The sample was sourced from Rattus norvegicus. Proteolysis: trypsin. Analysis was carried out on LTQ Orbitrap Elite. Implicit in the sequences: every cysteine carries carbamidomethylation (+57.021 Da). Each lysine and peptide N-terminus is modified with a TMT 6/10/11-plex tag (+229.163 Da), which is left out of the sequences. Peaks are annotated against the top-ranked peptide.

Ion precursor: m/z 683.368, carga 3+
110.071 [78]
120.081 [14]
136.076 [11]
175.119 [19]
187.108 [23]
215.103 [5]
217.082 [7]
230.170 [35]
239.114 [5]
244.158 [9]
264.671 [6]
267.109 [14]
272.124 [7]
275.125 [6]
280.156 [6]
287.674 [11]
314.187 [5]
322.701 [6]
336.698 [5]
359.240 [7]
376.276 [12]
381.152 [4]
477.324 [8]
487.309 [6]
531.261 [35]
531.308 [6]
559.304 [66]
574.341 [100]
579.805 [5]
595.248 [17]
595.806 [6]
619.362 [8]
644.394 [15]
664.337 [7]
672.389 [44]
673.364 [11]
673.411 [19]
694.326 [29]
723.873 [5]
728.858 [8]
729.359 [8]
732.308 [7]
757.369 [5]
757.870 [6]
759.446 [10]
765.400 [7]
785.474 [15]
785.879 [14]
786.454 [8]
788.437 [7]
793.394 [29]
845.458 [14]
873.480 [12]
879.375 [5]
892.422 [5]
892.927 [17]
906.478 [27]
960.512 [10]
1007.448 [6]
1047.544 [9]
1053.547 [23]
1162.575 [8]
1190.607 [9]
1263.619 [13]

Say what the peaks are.
175.12 y1 +R, 359.24 y3 +AI, 673.36 y6 +NAE, 786.45 y7 +L, 873.48 y8 +S, 960.51 y9 +S, 1047.54 y10 +S, 1162.58 y11 +D, 1263.62 y12 +T, 559.30 b3 +SQN, 672.39 b4 +I, 785.47 b5 +I, 531.31 a3, 644.39 a4, 272.12 AEA internal, 230.17 tag ion

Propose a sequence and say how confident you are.
SQNIITDSSSLNAEAIR 99%

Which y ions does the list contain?
y1, y3, y6, y7, y8, y9, y10, y11 and y12.

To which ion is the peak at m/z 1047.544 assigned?
m/z 1047.544 is labelled y10, which refers to the last 10 residues (SSSLNAEAIR), charge 1+.

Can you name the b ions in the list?
b3, b4 and b5.